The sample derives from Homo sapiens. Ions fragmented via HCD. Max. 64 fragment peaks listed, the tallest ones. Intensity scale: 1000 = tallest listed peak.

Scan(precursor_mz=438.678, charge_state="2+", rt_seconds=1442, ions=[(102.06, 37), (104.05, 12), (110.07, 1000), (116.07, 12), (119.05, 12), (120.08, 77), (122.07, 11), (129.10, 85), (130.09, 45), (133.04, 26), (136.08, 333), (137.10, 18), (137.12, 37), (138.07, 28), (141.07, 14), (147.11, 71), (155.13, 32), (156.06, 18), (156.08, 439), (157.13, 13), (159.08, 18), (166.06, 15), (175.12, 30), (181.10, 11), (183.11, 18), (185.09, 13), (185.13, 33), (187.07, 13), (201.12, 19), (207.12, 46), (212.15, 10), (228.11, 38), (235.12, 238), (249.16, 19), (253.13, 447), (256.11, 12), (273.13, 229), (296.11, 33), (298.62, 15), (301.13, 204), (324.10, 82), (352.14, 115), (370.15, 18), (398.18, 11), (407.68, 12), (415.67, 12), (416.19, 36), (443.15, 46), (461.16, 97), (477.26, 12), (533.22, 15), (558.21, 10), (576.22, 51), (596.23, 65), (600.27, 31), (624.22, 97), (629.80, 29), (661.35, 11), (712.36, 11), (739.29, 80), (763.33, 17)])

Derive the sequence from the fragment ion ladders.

Precursor m/z 438.678, charge 2+, neutral mass 875.341 Da.

y series, C-terminal residue first, counted from water plus a proton (19.018):
y1 156.08: +137.06 = H
y2 253.13: +97.05 = P
y3 416.19: +163.06 = Y
y4 576.22: +160.03 = C(+57.02)
y5 739.29: +163.07 = Y
The gap from the last y ion to the whole peptide (MH+) is 137.06, which corresponds to H

Series: b; read from: N-terminus; start: a proton (1.007):
b2 301.13: +300.12 = tentatively H + Y, or N + W, order unknown
b3 461.16: +160.03 = C(+57.02)
b4 624.22: +163.06 = Y
The whole peptide (MH+ - H2O) lies 234.12 above the last b ion, matching tentatively A + Y, or F + S, or H + P, order unknown

This spectrum was matched to HYC[Carbamidomethyl]YPH, which has a computed mass of 875.338 Da.

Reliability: 95%
What each peak is: 110.07 (imm(H)) | 253.13 (y2) | 156.08 (y1) | 136.08 (imm(Y)) | 235.12 (y2-H2O) | 273.13 (a2) | 301.13 (b2) | 352.14 (b5-H2O^2+) | 461.16 (b3) | 624.22 (b4) | 324.10 (internal YC[Carbamidomethyl]) | 739.29 (y5) | 596.23 (a4) | 576.22 (y4) | 443.15 (b3-H2O) | 416.19 (y3) | 296.11 (internal YC[Carbamidomethyl]-CO) | 138.07 (y1-H2O) | 133.04 (imm(C(cam))) | 370.15 (y5^2+) | 398.18 (y3-H2O) | 558.21 (y4-H2O)